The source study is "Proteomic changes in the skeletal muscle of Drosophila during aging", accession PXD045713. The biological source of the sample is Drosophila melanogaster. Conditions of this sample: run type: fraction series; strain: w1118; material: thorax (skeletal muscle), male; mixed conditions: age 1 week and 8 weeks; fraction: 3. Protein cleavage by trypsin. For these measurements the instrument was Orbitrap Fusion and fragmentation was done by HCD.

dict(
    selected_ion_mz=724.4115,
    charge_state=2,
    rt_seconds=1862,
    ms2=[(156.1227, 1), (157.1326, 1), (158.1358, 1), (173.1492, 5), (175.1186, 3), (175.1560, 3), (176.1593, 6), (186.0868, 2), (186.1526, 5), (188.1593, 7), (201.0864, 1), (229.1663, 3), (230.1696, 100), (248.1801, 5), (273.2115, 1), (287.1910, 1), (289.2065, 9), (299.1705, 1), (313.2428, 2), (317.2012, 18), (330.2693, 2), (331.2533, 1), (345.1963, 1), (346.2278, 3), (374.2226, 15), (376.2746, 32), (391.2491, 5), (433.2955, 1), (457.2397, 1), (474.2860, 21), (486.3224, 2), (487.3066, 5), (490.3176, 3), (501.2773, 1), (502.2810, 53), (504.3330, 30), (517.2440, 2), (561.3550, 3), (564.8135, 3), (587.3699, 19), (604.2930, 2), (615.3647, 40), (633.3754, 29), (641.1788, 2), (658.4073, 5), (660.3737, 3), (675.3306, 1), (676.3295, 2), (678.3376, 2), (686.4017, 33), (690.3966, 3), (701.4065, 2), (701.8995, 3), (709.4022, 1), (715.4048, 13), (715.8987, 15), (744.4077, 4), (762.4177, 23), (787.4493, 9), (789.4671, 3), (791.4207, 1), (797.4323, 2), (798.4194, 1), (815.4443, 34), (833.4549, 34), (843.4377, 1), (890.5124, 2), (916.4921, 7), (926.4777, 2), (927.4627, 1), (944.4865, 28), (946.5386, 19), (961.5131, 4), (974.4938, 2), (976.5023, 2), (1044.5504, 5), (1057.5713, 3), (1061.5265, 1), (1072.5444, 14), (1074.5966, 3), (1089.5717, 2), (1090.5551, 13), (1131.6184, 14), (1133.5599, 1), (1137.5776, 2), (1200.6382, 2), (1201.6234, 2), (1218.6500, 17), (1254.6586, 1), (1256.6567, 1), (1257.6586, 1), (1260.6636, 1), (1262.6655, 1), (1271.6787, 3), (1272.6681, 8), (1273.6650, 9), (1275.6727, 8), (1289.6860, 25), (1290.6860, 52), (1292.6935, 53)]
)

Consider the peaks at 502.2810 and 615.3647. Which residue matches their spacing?
Peak-to-peak difference 113.0837; matches leucine or isoleucine (L/I), residue mass 113.0841.

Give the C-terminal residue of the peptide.
Lysine, written K.

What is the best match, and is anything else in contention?
[TMT6plex]-SGQLAEEQK[TMT6plex], probability 99%

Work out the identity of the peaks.
ion	m/z
int GQ	186.0868
int AE	201.0864
tag ion	230.1696
a1	289.2065
int GQL	299.1705
b1	317.2012
a2	346.2278
b2	374.2226
y1	376.2746
a3	474.2860
y2-H2O	486.3224
y2-NH3	487.3066
b3	502.2810
y2	504.3330
a4	587.3699
b4	615.3647
y3	633.3754
a5	658.4073
b5	686.4017
prec-H2O^2+	715.4048
prec-NH3^2+	715.8987
y4-H2O	744.4077
y4	762.4177
a6	787.4493
b6-H2O	797.4323
b6-NH3	798.4194
b6	815.4443
y5	833.4549
a7	916.4921
b7-H2O	926.4777
b7-NH3	927.4627
b7	944.4865
y6	946.5386
a8	1044.5504
y7-NH3	1057.5713
b8	1072.5444
y7	1074.5966
y8	1131.6184